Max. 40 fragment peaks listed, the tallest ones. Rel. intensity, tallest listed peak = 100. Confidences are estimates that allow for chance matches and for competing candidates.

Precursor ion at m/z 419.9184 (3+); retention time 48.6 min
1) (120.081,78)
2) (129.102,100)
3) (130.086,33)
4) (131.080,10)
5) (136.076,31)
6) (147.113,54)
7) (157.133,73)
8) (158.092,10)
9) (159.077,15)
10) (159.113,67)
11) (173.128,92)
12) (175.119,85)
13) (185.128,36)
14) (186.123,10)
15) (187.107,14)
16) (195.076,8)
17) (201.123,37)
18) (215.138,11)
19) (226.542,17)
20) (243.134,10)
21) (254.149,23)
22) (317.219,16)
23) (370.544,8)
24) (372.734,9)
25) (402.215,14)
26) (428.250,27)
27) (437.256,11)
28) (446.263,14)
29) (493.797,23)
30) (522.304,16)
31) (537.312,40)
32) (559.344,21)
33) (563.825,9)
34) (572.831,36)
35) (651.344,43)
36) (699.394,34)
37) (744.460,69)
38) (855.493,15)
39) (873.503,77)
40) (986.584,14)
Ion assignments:
y1-H2O 129.102
internal SL-CO 173.128
y8 873.503
a2 157.133
y7 744.460
y3++ 159.113
y1 147.113
y10++ 537.312
internal SL 201.123
y11++ 572.831
b2 185.128
y1-NH3 130.086
y4-H2O 428.250
b3-H2O 254.149
y9++ 493.797
y5 559.344
y3 317.219
y8-H2O 855.493
internal AS 159.077
y9 986.584
y4 446.263
internal LE-CO 215.138
y8++ 437.256
internal AS-CO 131.080
internal LE 243.134
internal GK 186.123
y11-H2O++ 563.825
y7++ 372.734
Plausible peptides:
1. IASLEGKLEGLK (prob. 0.99)
Monoisotopic mass: 1256.7340 Da
Error: -0.5 ppm
Intensity explained: 73%
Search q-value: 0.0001
Observed mass: 1256.733 Da

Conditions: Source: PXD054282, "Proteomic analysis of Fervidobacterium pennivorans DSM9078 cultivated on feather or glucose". Species sampled: Fervidobacterium pennivorans DSM 9078. Experimental condition: strain: DSM 9078; genome: CP003260. The proteins were cleaved with trypsin. Recorded on Orbitrap Exploris 480.